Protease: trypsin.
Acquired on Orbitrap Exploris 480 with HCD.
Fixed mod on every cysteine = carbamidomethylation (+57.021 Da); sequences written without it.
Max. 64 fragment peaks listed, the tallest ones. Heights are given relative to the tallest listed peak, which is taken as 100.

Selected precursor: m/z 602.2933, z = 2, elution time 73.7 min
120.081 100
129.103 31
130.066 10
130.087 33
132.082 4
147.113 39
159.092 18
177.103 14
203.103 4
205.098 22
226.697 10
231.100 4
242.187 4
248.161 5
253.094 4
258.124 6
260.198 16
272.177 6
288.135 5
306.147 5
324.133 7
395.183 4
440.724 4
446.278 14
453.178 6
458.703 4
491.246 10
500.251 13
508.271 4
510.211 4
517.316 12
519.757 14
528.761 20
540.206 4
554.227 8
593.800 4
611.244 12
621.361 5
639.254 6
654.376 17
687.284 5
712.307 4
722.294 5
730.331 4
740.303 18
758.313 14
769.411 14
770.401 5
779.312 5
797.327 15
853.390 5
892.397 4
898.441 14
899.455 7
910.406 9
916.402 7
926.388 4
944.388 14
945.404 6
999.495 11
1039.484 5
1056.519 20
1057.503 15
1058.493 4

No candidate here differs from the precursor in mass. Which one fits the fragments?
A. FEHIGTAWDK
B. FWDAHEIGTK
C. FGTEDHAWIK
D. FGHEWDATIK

Option C: FGTEDHAWIK.

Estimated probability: 0.99
Peaks accounted for: y1+ at 147.11, y2+ at 260.20, y3+ at 446.28, y4+ at 517.32, y5+ at 654.38, y7+ at 898.44, y8+ at 999.50, y8++ at 500.25, y9+ at 1056.52, y9++ at 528.76, b2+ at 205.10, b3+ at 306.15, b6+ at 687.28, b7+ at 758.31, b8+ at 944.39, y1-H2O+ at 129.10, y1-NH3+ at 130.09, y2-H2O+ at 242.19, y7-H2O++ at 440.72, y8-H2O++ at 491.25, y9-NH3+ at 1039.48, y9-H2O++ at 519.76, b3-H2O+ at 288.14, b7-H2O+ at 740.30, b8-H2O+ at 926.39, a2+ at 177.10, a8+ at 916.40, internal TE-CO at 203.10, internal TE at 231.10, internal DH at 253.09, internal AW at 258.12, internal DHA at 324.13, internal HAW at 395.18, internal EDHA at 453.18, internal HAWI at 508.27, internal DHAW at 510.21, Imm-F at 120.08, Imm-W at 159.09